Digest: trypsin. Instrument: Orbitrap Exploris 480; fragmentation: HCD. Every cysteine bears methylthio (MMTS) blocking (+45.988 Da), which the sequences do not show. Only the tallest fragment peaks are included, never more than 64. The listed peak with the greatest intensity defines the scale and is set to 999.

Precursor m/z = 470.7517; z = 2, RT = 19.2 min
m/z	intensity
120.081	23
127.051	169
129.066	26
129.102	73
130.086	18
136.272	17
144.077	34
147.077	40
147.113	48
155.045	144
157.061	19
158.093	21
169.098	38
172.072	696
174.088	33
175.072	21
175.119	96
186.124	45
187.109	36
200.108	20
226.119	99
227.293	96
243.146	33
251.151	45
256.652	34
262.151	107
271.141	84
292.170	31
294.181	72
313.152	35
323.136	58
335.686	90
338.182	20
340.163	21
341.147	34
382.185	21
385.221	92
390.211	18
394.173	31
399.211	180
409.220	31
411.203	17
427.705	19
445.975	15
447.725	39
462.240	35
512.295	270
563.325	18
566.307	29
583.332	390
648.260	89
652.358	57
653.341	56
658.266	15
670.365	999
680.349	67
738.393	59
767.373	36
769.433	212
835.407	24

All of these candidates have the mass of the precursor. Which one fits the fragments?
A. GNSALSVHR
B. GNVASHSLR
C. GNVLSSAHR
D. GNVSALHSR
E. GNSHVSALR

Choice D, GNVSALHSR. The matched b and y ions number 4 for A, 9 for B, 7 for C, 13 for D and 4 for E.

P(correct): 0.99
Assignments:
m/z 144.08: a2
m/z 155.05: b2-NH3
m/z 158.09: y1-NH3
m/z 169.10: internal VS-H2O
m/z 172.07: b2
m/z 175.12: y1
m/z 187.11: internal VS
m/z 243.15: a3
m/z 251.15: internal LH
m/z 256.65: y4 2+
m/z 262.15: y2
m/z 271.14: b3
m/z 292.17: y5 2+
m/z 335.69: y6 2+
m/z 338.18: internal LHS
m/z 340.16: b4-H2O
m/z 341.15: b4-NH3
m/z 382.19: y3-NH3
m/z 385.22: y7 2+
m/z 399.21: y3
m/z 409.22: internal SALH
m/z 411.20: b5-H2O
m/z 462.24: parent-NH3 2+
m/z 512.30: y4
m/z 566.31: y5-NH3
m/z 583.33: y5
m/z 652.36: y6-H2O
m/z 653.34: y6-NH3
m/z 670.37: y6
m/z 769.43: y7